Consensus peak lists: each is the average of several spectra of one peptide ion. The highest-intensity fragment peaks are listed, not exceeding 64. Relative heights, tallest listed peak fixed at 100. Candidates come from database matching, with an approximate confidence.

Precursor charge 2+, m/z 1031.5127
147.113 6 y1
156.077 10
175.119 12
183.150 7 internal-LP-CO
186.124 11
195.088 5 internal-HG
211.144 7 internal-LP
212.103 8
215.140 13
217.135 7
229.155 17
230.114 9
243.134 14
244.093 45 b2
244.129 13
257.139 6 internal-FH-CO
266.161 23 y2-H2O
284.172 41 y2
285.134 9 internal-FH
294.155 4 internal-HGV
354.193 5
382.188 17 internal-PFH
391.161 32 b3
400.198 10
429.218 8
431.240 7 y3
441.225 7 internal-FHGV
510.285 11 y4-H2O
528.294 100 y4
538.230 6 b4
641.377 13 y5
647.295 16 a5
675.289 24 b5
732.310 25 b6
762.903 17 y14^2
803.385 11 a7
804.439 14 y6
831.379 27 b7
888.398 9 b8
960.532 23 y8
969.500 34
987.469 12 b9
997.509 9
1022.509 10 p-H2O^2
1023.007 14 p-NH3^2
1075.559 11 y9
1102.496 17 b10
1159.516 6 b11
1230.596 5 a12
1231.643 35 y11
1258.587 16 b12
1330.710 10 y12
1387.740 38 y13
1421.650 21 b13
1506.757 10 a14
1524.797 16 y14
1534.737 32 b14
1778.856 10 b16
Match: DQFFHGVGVDGVYLPFHK, probability 0.99
Cleavages seen: 16 of 17
From protein: NADPH:quinone oxidoreductase MdaB (mdaB, P0AEY5)

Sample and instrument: Sample source (organism): Escherichia coli. Note that fragmentation was by HCD.